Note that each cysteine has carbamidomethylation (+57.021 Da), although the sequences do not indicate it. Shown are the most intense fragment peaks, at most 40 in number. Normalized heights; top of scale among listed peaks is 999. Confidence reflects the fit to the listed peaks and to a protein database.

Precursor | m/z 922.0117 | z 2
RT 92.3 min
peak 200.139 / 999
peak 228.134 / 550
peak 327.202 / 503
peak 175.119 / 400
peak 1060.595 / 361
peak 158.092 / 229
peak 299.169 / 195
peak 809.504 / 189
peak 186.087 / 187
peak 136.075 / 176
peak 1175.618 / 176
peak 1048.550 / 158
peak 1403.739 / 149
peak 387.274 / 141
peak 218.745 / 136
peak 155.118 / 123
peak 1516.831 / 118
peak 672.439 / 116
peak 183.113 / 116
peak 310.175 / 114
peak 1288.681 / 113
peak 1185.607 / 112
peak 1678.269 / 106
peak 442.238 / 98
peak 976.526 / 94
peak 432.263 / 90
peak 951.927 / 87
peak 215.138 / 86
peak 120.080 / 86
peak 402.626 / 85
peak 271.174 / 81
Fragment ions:
* 175.119 = y1+ +R
* 387.274 = y3+ +VI
* 672.439 = y6+ +SVV
* 809.504 = y7+ +H
* 1060.595 = y9+ +HN
* 1175.618 = y10+ +D
* 1403.739 = y12+ +DI
* 1516.831 = y13+ +L
* 228.134 = b2+ +NL
* 327.202 = b3+ +V
* 158.092 = y1-NH3+
* 271.174 = y2-NH3+
* 310.175 = b3-NH3+
* 200.139 = a2+
Suggested sequence: NLVLDIDHNHSVVVIR (near certain)
Elemental formula: C81H135N25O24 | Precursor error: -1.3 ppm | Intensity explained: 67% | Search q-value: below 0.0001 | Protein match: Arginine repressor (argR, B4F2A0)

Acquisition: Organisms in this study: Candida albicans and Proteus mirabilis HI4320. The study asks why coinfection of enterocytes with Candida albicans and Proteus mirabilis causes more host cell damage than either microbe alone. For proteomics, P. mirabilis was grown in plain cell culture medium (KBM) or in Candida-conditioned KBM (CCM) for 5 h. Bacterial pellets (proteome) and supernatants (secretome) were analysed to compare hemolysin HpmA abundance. Sample conditions: strain: HI4320; medium: KBM cell culture medium; treatment: none (unconditioned medium); time: 5 h. Digest: trypsin. Which instrument? Q Exactive HF.